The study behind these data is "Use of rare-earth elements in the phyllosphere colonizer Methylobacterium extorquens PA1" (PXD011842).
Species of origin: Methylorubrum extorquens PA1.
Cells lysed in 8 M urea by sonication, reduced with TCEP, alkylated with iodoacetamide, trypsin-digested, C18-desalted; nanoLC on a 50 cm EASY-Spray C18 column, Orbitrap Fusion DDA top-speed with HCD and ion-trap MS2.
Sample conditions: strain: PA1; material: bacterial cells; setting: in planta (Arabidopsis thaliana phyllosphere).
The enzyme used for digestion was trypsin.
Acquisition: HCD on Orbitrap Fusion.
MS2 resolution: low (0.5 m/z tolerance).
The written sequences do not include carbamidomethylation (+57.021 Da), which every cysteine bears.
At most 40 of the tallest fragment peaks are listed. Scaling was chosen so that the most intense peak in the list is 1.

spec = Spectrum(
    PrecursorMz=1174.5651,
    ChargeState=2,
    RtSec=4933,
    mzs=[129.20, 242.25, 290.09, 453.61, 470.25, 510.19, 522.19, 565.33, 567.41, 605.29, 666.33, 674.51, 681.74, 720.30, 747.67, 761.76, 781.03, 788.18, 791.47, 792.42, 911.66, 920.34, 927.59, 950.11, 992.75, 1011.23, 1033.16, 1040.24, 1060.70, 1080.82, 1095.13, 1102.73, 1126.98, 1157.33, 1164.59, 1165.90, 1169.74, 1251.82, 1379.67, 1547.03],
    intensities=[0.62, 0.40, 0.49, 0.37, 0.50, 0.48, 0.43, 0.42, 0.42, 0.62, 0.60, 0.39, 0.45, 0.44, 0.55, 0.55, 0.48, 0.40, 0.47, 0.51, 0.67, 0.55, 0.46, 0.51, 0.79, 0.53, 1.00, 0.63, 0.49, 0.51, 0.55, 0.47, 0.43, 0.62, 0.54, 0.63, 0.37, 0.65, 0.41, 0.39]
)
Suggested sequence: VLIASVTLAETSGDAEADEWDR (low)
Neutral mass: 2347.116 Da
Ion assignments:
290.09  y2+
565.33  b6-H2O+
605.29  y4+
666.33  b7-H2O+
720.30  y5+
791.47  y6+
920.34  y7+
1165.90  precursor-H2O++